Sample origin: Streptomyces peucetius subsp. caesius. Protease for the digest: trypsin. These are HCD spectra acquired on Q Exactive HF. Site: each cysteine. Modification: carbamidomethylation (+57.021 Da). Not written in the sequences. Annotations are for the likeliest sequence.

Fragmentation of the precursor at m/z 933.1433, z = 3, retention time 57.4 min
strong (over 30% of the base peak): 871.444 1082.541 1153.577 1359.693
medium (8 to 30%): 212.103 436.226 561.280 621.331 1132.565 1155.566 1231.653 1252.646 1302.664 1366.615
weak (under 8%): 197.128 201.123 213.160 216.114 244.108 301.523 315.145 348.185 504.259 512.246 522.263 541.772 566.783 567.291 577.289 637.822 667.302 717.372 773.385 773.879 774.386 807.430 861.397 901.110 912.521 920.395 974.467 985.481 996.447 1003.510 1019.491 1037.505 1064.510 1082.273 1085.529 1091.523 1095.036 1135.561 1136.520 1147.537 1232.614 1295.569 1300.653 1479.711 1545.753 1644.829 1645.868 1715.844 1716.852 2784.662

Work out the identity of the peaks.
504.259: y4; 561.280: y5; 717.372: y7; 774.386: y8; 871.444: y9; 436.226: y9²⁺; 985.481: y10; 1082.541: y11; 541.772: y11²⁺; 1153.577: y12; 577.289: y12²⁺; 1252.646: y13; 213.160: b2; 621.331: b6; 1003.510: b10; 1132.565: b11; 566.783: b11²⁺; 1302.664: b13; 1359.693: b14; 1545.753: b15; 773.385: b15²⁺; 1644.829: b16; 1715.844: b17; 1064.510: y11-H2O; 1135.561: y12-H2O; 212.103: int(PN); 216.114: int(GW-CO); 244.108: int(GW); 315.145: int(AGW); 522.263: int(PNPGGV); 1716.852: b17 iso1

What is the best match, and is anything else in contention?
IVGDVHPDVAEVAGWVAPNPGGVGPMTR (prob. 99%)

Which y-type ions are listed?
y4, y5, y7, y8, y9, y10, y11, y12 and y13.